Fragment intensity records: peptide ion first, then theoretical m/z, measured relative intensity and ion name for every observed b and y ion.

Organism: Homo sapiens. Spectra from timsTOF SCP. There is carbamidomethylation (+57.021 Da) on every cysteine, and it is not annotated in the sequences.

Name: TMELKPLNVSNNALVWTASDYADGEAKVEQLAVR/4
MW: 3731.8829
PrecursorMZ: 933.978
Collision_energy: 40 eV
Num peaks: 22
233.10 45 b2
345.22 23 y3
362.14 38 b3
475.22 51 b4
586.37 20 y5
600.34 100 y11 2+
657.85 72 y12 2+
671.35 66 b12 2+
693.37 49 y13 2+
706.86 71 b13 2+
715.41 60 y6
812.94 48 b15 2+
813.45 37 b7
814.48 16 y7
875.93 46 y16 2+
911.45 39 y17 2+
942.57 17 y8
961.98 59 y18 2+
1026.57 32 b9
1055.02 89 y19 2+
1199.67 14 y11
1341.68 7 b12

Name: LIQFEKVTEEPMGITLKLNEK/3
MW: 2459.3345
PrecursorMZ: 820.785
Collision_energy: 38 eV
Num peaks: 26
355.23 59 b3
390.20 19 y3
423.26 67 y7 2+
480.28 68 b8 2+
502.30 45 b4
503.28 47 y4
508.31 100 y9 2+
609.32 77 b10 2+
622.36 30 y11 2+
631.34 66 b5
631.38 37 y5
657.85 31 b11 2+
723.37 56 b12 2+
744.46 42 y6
751.40 84 y13 2+
801.92 58 y14 2+
845.51 43 y7
858.51 37 b7
915.49 36 b16 2+
915.51 54 y16 2+
958.59 9 y8
959.56 44 b8
980.03 63 y17 2+
1015.61 50 y9
1053.56 37 y18 2+
1117.59 75 y19 2+

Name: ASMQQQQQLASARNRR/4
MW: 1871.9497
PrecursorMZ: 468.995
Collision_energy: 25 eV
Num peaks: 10
380.22 17 y6 2+
415.74 68 y7 2+
418.18 32 b4
472.28 32 y8 2+
536.31 56 y9 2+
546.23 42 b5
600.34 47 y10 2+
601.36 48 y4
664.37 41 y11 2+
728.40 100 y12 2+

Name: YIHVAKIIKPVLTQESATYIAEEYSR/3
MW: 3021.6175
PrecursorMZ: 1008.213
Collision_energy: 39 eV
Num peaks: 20
262.15 63 y2
277.15 100 b2
414.21 11 b3
425.21 47 y3
513.28 41 b4
554.26 69 y4
582.37 64 b10 2+
584.32 60 b5
683.30 55 y5
688.44 51 b12 2+
712.41 27 b6
738.97 76 b13 2+
754.34 45 y6
803.00 46 b14 2+
825.50 28 b7
911.04 14 b16 2+
1030.48 95 y8
1156.11 53 y20 2+
1170.67 84 b21 2+
1202.57 46 y10

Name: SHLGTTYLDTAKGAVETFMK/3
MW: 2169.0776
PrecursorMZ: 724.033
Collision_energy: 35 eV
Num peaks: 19
225.10 69 b2
278.15 51 y2
338.18 49 b3
395.20 70 b4
496.25 54 b5
526.27 39 y4
545.26 92 b10 2+
597.30 8 b6
655.31 59 y5
760.36 19 b7
822.92 50 b16 2+
825.42 18 y7
882.44 41 y8
888.45 100 y16 2+
916.96 64 y17 2+
973.50 47 y18 2+
1010.53 9 y9
1081.57 39 y10
1182.62 35 y11

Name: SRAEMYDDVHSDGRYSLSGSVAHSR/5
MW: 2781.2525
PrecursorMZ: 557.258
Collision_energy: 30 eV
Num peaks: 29
200.11 36 y3 2+
235.63 43 y4 2+
244.14 23 b2
262.15 28 y2
285.16 26 y5 2+
328.68 25 y6 2+
399.21 100 y3
400.70 29 y8 2+
444.22 43 b4
470.25 50 y4
569.32 11 y5
575.26 16 b5
602.76 31 b10 2+
646.27 30 b11 2+
656.35 19 y6
688.86 24 y13 2+
703.79 20 b12 2+
713.37 13 y7
738.32 25 b6
746.37 28 y14 2+
789.88 20 y15 2+
800.40 15 y8
853.35 15 b7
858.41 19 y16 2+
913.48 15 y9
965.46 21 y18 2+
968.38 54 b8
1000.52 23 y10
1067.45 3 b9

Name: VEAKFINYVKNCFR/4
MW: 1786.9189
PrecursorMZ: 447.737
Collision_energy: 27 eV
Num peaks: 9
322.19 71 y2
362.68 81 y5 2+
482.22 100 y3
550.77 88 y8 2+
596.26 52 y4
607.31 73 y9 2+
724.36 70 y5
823.42 84 y6
986.49 33 y7

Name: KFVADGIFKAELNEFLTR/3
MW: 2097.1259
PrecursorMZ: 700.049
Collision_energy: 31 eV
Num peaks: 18
276.17 45 y2
276.17 69 b2
389.25 30 y3
536.32 88 y4
539.31 100 b10 2+
561.30 46 b5
603.83 41 b11 2+
660.37 56 b12 2+
665.36 21 y5
731.41 50 b7
740.91 36 y12 2+
769.42 68 y13 2+
779.40 60 y6
878.48 43 b8
892.49 17 y7
911.99 31 y16 2+
911.99 18 b16 2+
1021.53 15 y8

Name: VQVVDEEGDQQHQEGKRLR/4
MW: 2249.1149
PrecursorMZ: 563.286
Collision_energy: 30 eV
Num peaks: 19
228.13 73 b2
288.20 68 y2
327.20 64 b3
426.27 43 b4
443.76 55 y7 2+
512.29 68 y8 2+
576.32 75 y9 2+
629.42 53 y5
640.35 53 y10 2+
682.81 61 b12 2+
697.87 26 y11 2+
726.38 85 y12 2+
758.46 42 y6
790.90 31 y13 2+
799.38 22 b7
855.42 100 y14 2+
856.40 31 b8
912.93 61 y15 2+
962.47 40 y16 2+

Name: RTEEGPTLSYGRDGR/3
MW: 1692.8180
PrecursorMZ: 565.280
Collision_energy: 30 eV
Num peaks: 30
232.14 100 y2
258.16 3 b2
287.14 21 b5 2+
335.66 29 b6 2+
347.17 27 y3
362.18 28 y6 2+
386.19 22 b7 2+
387.20 25 b3
405.70 20 y7 2+
442.73 39 b8 2+
462.24 26 y8 2+
486.24 24 b9 2+
516.24 22 b4
560.29 17 y5
561.29 29 y10 2+
567.77 16 b10 2+
573.26 87 b5
589.80 62 y11 2+
654.32 28 y12 2+
674.34 14 b12 2+
718.84 45 y13 2+
723.35 32 y6
731.85 76 b13 2+
760.36 18 b14 2+
769.37 43 y14 2+
771.36 55 b7
810.39 9 y7
884.45 24 b8
923.47 19 y8
971.48 11 b9

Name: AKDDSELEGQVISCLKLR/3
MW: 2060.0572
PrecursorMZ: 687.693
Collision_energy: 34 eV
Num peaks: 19
288.20 77 y2
315.17 92 b3
388.73 60 y6 2+
416.30 83 y3
529.38 40 y4
558.83 61 y9 2+
587.34 53 y10 2+
646.27 40 b6
651.86 72 y11 2+
689.41 31 y5
708.41 35 y12 2+
759.35 32 b7
776.44 74 y6
816.44 100 y14 2+
888.39 12 b8
889.53 23 y7
931.47 45 y16 2+
945.42 22 b9
988.60 23 y8